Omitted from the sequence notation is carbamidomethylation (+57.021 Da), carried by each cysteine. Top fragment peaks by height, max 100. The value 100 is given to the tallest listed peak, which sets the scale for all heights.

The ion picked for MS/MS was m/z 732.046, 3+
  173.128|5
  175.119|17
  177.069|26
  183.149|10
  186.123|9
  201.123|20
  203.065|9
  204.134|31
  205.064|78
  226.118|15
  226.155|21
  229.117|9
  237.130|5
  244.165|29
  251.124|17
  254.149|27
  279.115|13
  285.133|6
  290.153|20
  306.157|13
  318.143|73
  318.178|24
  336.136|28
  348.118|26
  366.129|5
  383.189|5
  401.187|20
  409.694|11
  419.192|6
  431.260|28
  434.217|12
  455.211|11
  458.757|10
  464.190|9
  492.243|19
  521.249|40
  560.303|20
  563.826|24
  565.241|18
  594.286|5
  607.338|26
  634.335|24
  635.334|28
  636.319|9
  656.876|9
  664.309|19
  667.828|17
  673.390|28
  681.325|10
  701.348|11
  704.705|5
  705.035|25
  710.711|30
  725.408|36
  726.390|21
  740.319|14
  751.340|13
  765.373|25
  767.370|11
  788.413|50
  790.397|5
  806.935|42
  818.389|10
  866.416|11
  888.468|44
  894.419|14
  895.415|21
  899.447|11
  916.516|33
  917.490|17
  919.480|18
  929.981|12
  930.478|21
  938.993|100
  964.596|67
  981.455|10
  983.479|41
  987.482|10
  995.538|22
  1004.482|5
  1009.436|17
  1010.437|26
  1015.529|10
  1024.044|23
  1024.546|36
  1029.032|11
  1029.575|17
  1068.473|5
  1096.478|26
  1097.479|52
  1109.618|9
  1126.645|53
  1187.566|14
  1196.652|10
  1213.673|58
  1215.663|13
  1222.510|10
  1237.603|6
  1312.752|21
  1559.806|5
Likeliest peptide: M(+15.99)GLTYYHVSPLKDLEINGK
Probability: 99%
Other contenders: none
Mods: oxidation on M1
Molecular formula: C99H156N24O30S
Bonds covered: 17 of 18
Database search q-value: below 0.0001
Protein's organism: Nasonia vitripennis
Precursor neutral mass: 2193.116 Da
Annotated peaks:
938.99  b16 2+
205.06  b2
318.14  b3
1213.67  y11
1126.65  y10
788.41  y7
888.47  y15 2+
806.94  y14 2+
1024.55  y18 2+ isotope
725.41  y13 2+
916.52  y8
204.13  y2
710.71  precursor-CH4SO 3+
673.39  y6
431.26  y4
254.15  b3-CH4SO
607.34  y11 2+
177.07  a2
318.18  y3
563.83  y10 2+
1024.04  y18 2+
995.54  y17 2+
930.48  b16-NH3 2+
1312.75  y12
201.12  int(DL-CO)
290.15  a3
560.30  y5
401.19  b4-H2O
565.24  int(TYYH)
1029.58  y9
929.98  b16-H2O 2+
681.33  b6-CH4SO
987.48  b17-NH3 2+
458.76  y8 2+
1015.53  y18-NH3 2+
1196.65  y11-NH3
981.46  b8
656.88  y12 2+
186.12  y2-H2O
464.19  int(YYH)
229.12  int(DL)
1109.62  y10-NH3
419.19  b4
1068.47  b9
1004.48  b9-CH4SO

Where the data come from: The sample under study is from Nasonia vitripennis. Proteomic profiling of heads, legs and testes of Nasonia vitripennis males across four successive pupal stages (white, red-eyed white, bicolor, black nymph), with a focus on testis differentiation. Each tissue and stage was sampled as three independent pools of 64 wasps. The protein sample was treated with trypsin for digestion. Source instrument: Q Exactive HF.